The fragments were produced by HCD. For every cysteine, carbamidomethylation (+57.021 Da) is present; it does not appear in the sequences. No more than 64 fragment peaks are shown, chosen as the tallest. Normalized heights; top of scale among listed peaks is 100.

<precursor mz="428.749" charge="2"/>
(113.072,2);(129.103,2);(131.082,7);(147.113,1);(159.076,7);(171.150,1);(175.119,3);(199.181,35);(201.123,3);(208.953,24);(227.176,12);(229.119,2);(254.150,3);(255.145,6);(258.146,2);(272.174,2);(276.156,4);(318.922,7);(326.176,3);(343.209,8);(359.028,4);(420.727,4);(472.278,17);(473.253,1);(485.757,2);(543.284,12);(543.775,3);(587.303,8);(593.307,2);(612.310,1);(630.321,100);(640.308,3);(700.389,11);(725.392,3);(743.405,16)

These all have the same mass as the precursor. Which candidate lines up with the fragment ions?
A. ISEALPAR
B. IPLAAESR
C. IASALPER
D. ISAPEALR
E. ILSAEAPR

The answer is ILSAEAPR, option E. How many b and y ions match? 4 for A, 2 for B, 2 for C, 3 for D and 7 for E.

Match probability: 0.99
Fragment assignments: 175.119 [y1], 272.174 [y2], 343.209 [y3], 543.284 [y5], 630.321 [y6], 743.405 [y7], 227.176 [b2], 255.145 [y2-17], 612.310 [y6-18], 725.392 [y7-18], 199.181 [a2], 131.082 [internal-SA-28], 159.076 [internal-SA], 201.123 [internal-LS]